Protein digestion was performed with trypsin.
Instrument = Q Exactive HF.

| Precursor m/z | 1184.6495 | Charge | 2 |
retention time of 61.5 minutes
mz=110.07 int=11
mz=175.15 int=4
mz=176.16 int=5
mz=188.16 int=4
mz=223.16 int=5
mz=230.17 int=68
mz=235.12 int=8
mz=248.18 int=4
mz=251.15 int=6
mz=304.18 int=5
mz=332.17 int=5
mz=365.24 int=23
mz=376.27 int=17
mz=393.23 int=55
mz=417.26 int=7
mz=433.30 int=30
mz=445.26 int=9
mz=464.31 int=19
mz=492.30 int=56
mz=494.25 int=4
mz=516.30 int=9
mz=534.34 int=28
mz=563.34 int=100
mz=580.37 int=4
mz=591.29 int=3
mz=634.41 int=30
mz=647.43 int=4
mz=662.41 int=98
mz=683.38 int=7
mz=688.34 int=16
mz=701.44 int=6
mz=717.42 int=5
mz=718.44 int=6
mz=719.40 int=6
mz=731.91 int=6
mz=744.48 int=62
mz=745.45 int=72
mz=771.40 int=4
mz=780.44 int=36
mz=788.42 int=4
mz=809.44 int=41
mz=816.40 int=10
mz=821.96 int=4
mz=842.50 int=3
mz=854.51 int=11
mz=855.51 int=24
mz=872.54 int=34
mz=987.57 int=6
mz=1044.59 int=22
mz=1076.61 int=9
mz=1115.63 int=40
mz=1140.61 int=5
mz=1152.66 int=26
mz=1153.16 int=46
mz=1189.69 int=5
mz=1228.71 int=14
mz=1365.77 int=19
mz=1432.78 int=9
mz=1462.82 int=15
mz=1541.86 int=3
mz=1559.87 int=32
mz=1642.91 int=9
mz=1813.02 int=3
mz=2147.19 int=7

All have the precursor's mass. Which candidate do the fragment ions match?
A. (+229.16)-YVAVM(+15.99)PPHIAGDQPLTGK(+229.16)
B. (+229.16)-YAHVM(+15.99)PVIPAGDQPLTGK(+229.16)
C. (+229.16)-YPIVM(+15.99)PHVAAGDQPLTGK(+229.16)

A: (+229.16)-YVAVM(+15.99)PPHIAGDQPLTGK(+229.16). The b and y ion matches total 22 for A, 10 for B and 10 for C.

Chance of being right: 0.99
Fragment ions: y1 +K(+229.16) = 376.27; y2 +G = 433.30; y3 +T = 534.34; y4 +L = 647.43; y5 +P = 744.48; y6 +Q = 872.54; y7 +D = 987.57; y8 +G = 1044.59; y9 +A = 1115.63; y10 +I = 1228.71; y11 +H = 1365.77; y11++ = 683.38; y12 +P = 1462.82; y12++ = 731.91; y13 +P = 1559.87; y13++ = 780.44; b1 +(+229.16)-Y = 393.23; b2 +V = 492.30; b3 +A = 563.34; b4 +V = 662.41; b5 +M(+15.99) = 809.44; b8 +PPH = 1140.61; y6-NH3 = 855.51; y13-H2O = 1541.86; y14-CH4SO = 1642.91; y16-CH4SO = 1813.02; b6-CH4SO = 842.50; b8-CH4SO = 1076.61; b9-CH4SO = 1189.69; b12-CH4SO = 1432.78; a1 = 365.24; a2 = 464.31; a4 = 634.41; parent-CH4SO++ = 1152.66; int. HI-CO = 223.16; int. PH = 235.12; int. HI = 251.15; int. PPH = 332.17; int. PPHI = 445.26; imm H = 110.07; whole tag = 230.17; parent-CH4SO++ 13C = 1153.16